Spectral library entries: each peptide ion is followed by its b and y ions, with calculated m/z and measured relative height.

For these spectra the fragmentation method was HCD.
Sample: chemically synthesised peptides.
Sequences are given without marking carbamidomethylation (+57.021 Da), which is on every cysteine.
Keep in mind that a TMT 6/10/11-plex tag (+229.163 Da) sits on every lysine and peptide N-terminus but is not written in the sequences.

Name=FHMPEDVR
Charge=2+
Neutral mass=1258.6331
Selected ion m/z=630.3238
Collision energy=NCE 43
#m/z	Abundance	assignment
175.119	68.0	y1
274.187	100.0	y2
377.239	32.0	b1
389.214	3.0	y3
493.734	1.0	b6++
514.298	38.0	b2
615.310	8.0	y5
645.338	12.0	b3
746.350	3.0	y6
883.409	3.0	y7
986.460	2.0	b6

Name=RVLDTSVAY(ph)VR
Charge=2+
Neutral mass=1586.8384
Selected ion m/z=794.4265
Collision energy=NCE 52
#m/z	Abundance	assignment
175.119	100.0	y1
274.187	16.0	y2
386.271	49.0	b1
407.753	11.0	b5++
451.269	18.0	b6++
485.340	7.0	b2
500.803	6.0	b7++
517.217	6.0	y3
588.254	10.0	y4
598.424	11.0	b3
687.323	4.0	y5
713.451	38.0	b4
774.355	4.0	y6
814.498	3.0	b5
875.402	9.0	y7
901.530	13.0	b6
1000.599	3.0	b7

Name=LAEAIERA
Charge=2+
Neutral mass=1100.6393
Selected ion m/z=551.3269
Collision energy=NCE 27
#m/z	Abundance	assignment
246.156	46.0	y2
343.254	44.0	b1
414.291	11.0	b2
488.283	7.0	y4
506.803	100.0	b7++
543.334	54.0	b3
559.320	47.0	y5
614.371	34.0	b4
688.362	9.0	y6
727.455	42.0	b5
759.400	40.0	y7
856.498	40.0	b6

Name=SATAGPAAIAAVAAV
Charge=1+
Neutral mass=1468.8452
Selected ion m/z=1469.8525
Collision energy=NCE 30
#m/z	Abundance	assignment
317.202	6.0	b1
388.239	12.0	b2
489.287	23.0	b3
560.324	38.0	b4
617.346	37.0	b5
714.398	4.0	b6
785.435	44.0	b7
853.514	1.0	y10
856.473	100.0	b8
910.536	1.0	y11
969.557	90.0	b9
1040.594	73.0	b10
1111.631	85.0	b11
1210.699	64.0	b12
1281.736	36.0	b13
1352.774	17.0	b14

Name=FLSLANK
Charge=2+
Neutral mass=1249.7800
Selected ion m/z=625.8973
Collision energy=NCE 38
#m/z	Abundance	assignment
376.276	40.0	y1
377.239	96.0	b1
490.319	100.0	y2
561.356	58.0	y3
577.355	48.0	b3
674.440	30.0	y4
690.439	30.0	b4
761.472	93.0	y5
874.556	34.0	y6
875.519	21.0	b6

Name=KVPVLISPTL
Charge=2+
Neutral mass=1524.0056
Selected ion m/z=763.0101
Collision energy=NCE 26
#m/z	Abundance	assignment
233.150	8.0	y2
330.202	61.0	y3
417.234	27.0	y4
498.355	31.0	b5++
530.318	2.0	y5
554.897	61.0	b6++
587.428	5.0	b1
598.413	100.0	b7++
643.403	1.0	y6
646.939	2.0	b8++
686.497	13.0	b2
697.463	23.0	b9++
839.524	2.0	y8
882.618	4.0	b4
995.702	8.0	b5
1108.786	17.0	b6
1195.818	24.0	b7

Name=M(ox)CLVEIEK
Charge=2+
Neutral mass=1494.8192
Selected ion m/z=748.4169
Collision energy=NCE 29
#m/z	Abundance	assignment
376.276	100.0	y1
377.206	45.0	b1
505.318	53.0	y2
537.236	19.0	b2
618.402	68.0	y3
650.320	30.0	b3
747.445	78.0	y4
749.389	53.0	b4
846.513	46.0	y5
878.431	33.0	b5
959.597	20.0	y6
991.515	17.0	b6
1119.628	39.0	y7
1120.558	32.0	b7

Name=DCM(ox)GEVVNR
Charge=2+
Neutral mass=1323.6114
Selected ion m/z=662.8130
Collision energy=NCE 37
#m/z	Abundance	assignment
175.119	100.0	y1
289.162	10.0	y2
345.197	90.0	b1
388.230	30.0	y3
487.299	50.0	y4
505.228	30.0	b2
673.363	30.0	y6
709.285	10.0	b4
838.327	40.0	b5
937.396	30.0	b6
980.429	10.0	y8
1150.507	10.0	b8

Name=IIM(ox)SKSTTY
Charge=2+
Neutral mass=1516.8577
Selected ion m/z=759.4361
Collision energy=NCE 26
#m/z	Abundance	assignment
283.129	3.0	y2
343.254	82.0	b1
456.338	44.0	b2
524.335	21.0	b5++
567.852	18.0	b6++
603.374	13.0	b3
618.375	46.0	b7++
668.899	100.0	b8++
690.406	8.0	b4
828.466	15.0	y5
915.498	32.0	y6
1062.534	30.0	y7
1175.618	53.0	y8